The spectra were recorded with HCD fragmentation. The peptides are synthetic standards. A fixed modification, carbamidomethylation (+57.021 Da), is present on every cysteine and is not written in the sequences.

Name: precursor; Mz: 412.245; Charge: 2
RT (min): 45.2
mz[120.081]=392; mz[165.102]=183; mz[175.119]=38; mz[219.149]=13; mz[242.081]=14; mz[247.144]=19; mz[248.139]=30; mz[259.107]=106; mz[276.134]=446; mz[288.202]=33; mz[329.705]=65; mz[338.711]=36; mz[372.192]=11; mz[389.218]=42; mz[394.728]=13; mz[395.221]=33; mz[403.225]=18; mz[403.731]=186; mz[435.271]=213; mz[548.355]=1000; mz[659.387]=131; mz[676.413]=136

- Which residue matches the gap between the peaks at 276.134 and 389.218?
  With a residue mass of 113.084, leucine or isoleucine (L/I) matches the gap of 113.084.

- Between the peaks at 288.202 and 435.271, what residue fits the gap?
  Taking the difference yields 147.069, in agreement with phenylalanine (F), residue mass 147.068.

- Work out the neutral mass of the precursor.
  822.475 Da, the result of (m/z minus 1.00728) times 2.

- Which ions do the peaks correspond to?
  y1 at 175.119 | y2 at 288.202 | y3 at 435.271 | y4 at 548.355 | y5 at 676.413 | y5++ at 338.711 | b2 at 276.134 | b3 at 389.218 | y5-NH3 at 659.387 | b2-NH3 at 259.107 | b3-NH3 at 372.192 | a2 at 248.139 | parent-NH3++ at 403.731 | immonium F at 120.081

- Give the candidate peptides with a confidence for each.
  FQLFLR
Chance of being right: 99%
Other contenders: none close

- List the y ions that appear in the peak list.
  y1, y2, y3, y4 and y5.

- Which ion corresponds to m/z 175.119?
  Identity of m/z 175.119: y1 - the last residue (R), charge 1+.